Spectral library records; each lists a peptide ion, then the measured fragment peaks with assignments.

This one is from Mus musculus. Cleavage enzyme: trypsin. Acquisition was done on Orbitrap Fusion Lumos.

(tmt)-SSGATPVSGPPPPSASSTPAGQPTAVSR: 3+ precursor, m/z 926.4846
155.082 = 88 "GP internal"
167.118 = 46 "PP-CO internal"
169.134 = 72
175.119 = 81 "y1"
181.098 = 51
195.113 = 52 "PP internal"
226.119 = 57 "QP internal"
230.171 = 143 "tag ion"
248.181 = 45
252.134 = 94 "GPP internal"
262.152 = 80 "y2"
266.151 = 114
282.145 = 82 "PPS internal"
317.175 = 71
339.168 = 45 "SGPP internal"
341.183 = 46 "PVSG internal"
345.198 = 59
354.177 = 106 "PAGQ internal"
356.696 = 169
361.187 = 84
365.701 = 75
368.504 = 48
369.214 = 86 "ATPV internal"
438.235 = 68 "PVSGP internal"
440.215 = 56 "PPSAS internal"
461.257 = 120 "b3"
504.298 = 158 "a4"
532.294 = 432 "b4"
538.263 = 46
589.315 = 134
589.350 = 56
605.346 = 138 "a5"
615.331 = 270 "b5-H2O"
629.298 = 54
630.358 = 220 "y6"
632.338 = 48
633.341 = 999 "b5"
668.397 = 44
702.402 = 50
801.467 = 139 "a7"
805.913 = 45 "y17^2"
806.413 = 90
815.435 = 91 "y8"
829.462 = 162 "b7"
898.488 = 44 "b8-H2O"
899.484 = 62
916.495 = 121 "b8"
955.505 = 153 "b9-H2O"
973.516 = 399 "b9"
974.586 = 47
983.528 = 460 "y10"
1033.517 = 45
1070.561 = 53 "b10"
1171.609 = 77 "y12"
1184.601 = 47
1259.643 = 88
1329.682 = 52 "y14"
1335.950 = 50
1495.750 = 55 "y16-H2O"
1513.756 = 173 "y16"
1605.665 = 44
1610.811 = 132 "y17"
1611.811 = 145 "y17+i"
1881.115 = 55
Chance of being right: 99%

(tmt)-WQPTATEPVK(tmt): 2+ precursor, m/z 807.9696
169.134 = 19
173.092 = 18 "TA internal"
173.150 = 87
175.119 = 18
175.157 = 50
176.160 = 89
181.097 = 26 "PT-H2O internal"
186.153 = 39
188.160 = 79
199.108 = 20 "PT internal"
208.108 = 28
229.167 = 30
229.187 = 21
230.171 = 999 "tag ion"
248.181 = 73
252.135 = 24 "PTA-H2O internal"
256.130 = 22
270.145 = 22 "PTA internal"
288.224 = 22
310.140 = 28
353.183 = 43
358.229 = 31
369.156 = 27
371.193 = 22 "PTAT internal"
372.167 = 26
376.277 = 400 "y1"
381.178 = 18
388.255 = 223 "a1"
414.272 = 18
415.248 = 23
415.269 = 40
416.250 = 485 "b1"
417.282 = 26
418.279 = 28
433.277 = 95
464.215 = 43
475.345 = 28 "y2"
482.225 = 33
500.236 = 37 "PTATE internal"
516.314 = 149 "a2"
544.309 = 430 "b2"
572.398 = 705 "y3"
683.430 = 50 "y4-H2O"
698.384 = 23
701.441 = 83 "y4"
714.415 = 21 "a4"
742.410 = 62 "b4"
744.447 = 26
785.453 = 31 "a5"
802.489 = 76 "y5"
813.447 = 64 "b5"
873.525 = 60 "y6"
896.484 = 22 "b6-H2O"
914.495 = 73 "b6"
974.573 = 32 "y7"
1015.542 = 32 "a7"
1025.527 = 27 "b7-H2O"
1043.536 = 82 "b7"
1071.625 = 184 "y8"
1181.672 = 21 "y9-H2O"
1182.659 = 36 "y9-NH3"
1456.802 = 20
1457.800 = 37
1460.809 = 25
Chance of being right: 99%

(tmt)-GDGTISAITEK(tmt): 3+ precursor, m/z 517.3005
136.076 = 25
157.134 = 49
159.077 = 31 "GT internal"
175.119 = 36
176.160 = 26
183.113 = 83
187.144 = 34 "TI-CO internal"
197.129 = 34 "TI-H2O internal"
203.103 = 67 "TE-CO internal"
215.139 = 45 "TI internal"
230.171 = 352 "tag ion"
231.098 = 25 "TE internal"
232.141 = 23
239.095 = 21
244.158 = 41 "y2-H2O^2"
248.181 = 28
254.150 = 21
257.645 = 80
264.155 = 25
280.156 = 40
286.176 = 20 "AIT internal"
314.187 = 60
343.255 = 40
345.198 = 42
362.696 = 64
367.230 = 31
371.701 = 197
376.276 = 629 "y1"
380.706 = 57
402.219 = 158 "b2"
416.235 = 25
418.251 = 57
442.323 = 39
445.261 = 26
446.245 = 139
459.241 = 144 "b3"
487.309 = 76 "y2-H2O"
489.288 = 70
505.319 = 518 "y2"
508.300 = 25
532.294 = 217 "a4"
542.278 = 204 "b4-H2O"
560.289 = 999 "b4"
562.340 = 35
571.366 = 54
588.356 = 50 "y3-H2O"
605.363 = 24
606.367 = 950 "y3"
616.352 = 38
645.378 = 122 "a5"
655.362 = 22 "b5-H2O"
673.373 = 295 "b5"
701.441 = 34 "y4-H2O"
716.415 = 26
719.451 = 150 "y4"
732.410 = 64 "a6"
742.394 = 527 "b6-H2O"
760.405 = 427 "b6"
785.435 = 32
790.488 = 41 "y5"
803.447 = 128 "a7"
813.431 = 138 "b7-H2O"
831.442 = 318 "b7"
877.520 = 34 "y6"
Chance of being right: 99%

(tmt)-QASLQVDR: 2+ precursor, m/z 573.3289
158.056 = 45
158.093 = 133 "y1-NH3"
173.150 = 82
175.119 = 999 "y1"
175.157 = 42
176.160 = 69
186.153 = 63
188.160 = 97
230.171 = 905 "tag ion"
242.150 = 55 "LQ internal"
247.197 = 71
254.150 = 39
273.120 = 141 "y2-NH3"
290.147 = 57 "y2"
316.219 = 50
329.183 = 42 "SLQ internal"
330.235 = 146 "a1"
331.219 = 42
344.214 = 227
358.230 = 273 "b1"
359.214 = 68
372.189 = 48 "y3-NH3"
376.277 = 240
389.215 = 43 "y3"
400.220 = 45 "ASLQ internal"
401.272 = 46 "a2"
402.220 = 38
415.288 = 90
429.267 = 181 "b2"
443.282 = 82
496.273 = 47
498.288 = 106 "b3-H2O"
505.319 = 113
516.299 = 415 "b3"
517.274 = 37 "y4"
564.818 = 40 "p-NH3^2"
565.826 = 49
576.356 = 122
601.388 = 84 "a4"
611.373 = 62 "b4-H2O"
629.383 = 262 "b4"
643.362 = 69
646.410 = 56
652.388 = 65
705.399 = 104
706.374 = 41
717.390 = 73 "y6"
729.447 = 50 "a5"
744.410 = 40
757.442 = 287 "b5"
763.395 = 68
772.404 = 109
788.428 = 199 "y7"
790.416 = 62
804.468 = 80
856.510 = 39 "b6"
916.486 = 66
918.505 = 67
970.504 = 46
971.535 = 90 "b7"
973.515 = 62
987.523 = 202
988.523 = 459
990.536 = 521
Chance of being right: 99%